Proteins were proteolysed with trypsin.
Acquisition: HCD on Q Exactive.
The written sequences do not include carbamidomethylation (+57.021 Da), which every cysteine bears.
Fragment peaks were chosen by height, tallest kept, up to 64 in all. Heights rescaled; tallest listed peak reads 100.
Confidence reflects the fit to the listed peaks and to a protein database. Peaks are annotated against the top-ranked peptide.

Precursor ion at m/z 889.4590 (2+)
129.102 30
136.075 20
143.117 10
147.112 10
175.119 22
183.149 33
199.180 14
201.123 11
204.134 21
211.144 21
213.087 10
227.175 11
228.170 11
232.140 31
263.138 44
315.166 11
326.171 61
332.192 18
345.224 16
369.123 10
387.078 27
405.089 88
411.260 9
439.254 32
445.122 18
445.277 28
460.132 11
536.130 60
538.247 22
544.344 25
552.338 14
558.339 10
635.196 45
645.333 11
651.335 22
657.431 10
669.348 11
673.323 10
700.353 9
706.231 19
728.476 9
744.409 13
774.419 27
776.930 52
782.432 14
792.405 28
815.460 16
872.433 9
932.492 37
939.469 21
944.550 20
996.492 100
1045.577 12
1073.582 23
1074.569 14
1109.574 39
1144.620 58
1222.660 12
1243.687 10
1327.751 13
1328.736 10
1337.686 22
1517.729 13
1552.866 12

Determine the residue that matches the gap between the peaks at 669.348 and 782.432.
Gap of 113.084 observed, consistent with residue mass 113.084 for leucine or isoleucine (L/I).

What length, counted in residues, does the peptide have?
The peptide is 17 residues long.

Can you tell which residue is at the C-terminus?
Arginine, symbol R.

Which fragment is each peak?
m/z 175.119: y1 +R
m/z 232.140: y2 +G
m/z 345.224: y3 +I
m/z 558.339: y6 +GGV
m/z 792.405: y8 +SM[Oxidation]
m/z 939.469: y9 +F
m/z 996.492: y10 +G
m/z 1109.574: y11 +L
m/z 1222.660: y12 +L
m/z 1337.686: y13 +D
m/z 774.419: y15^2 +PI
m/z 669.348: b6
m/z 782.432: b7 +L
m/z 932.492: y10-64
m/z 1045.577: y11-64
m/z 213.087: b2-18
m/z 538.247: b5-18
m/z 651.335: b6-18
m/z 326.171: int(PID)
m/z 439.254: int(PIDL)
m/z 552.338: int(PIDLL)

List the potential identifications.
ETPIDLLGFSM[Oxidation]GGVIGR
Confidence: 99%
Not ruled out: none in contention

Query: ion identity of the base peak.
Peak at m/z 996.492, assigned y10: the last 10 residues (GFSMGGVIGR), charge 1+.

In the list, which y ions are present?
y1, y2, y3, y6, y8, y9, y10, y11, y12, y13 and y15.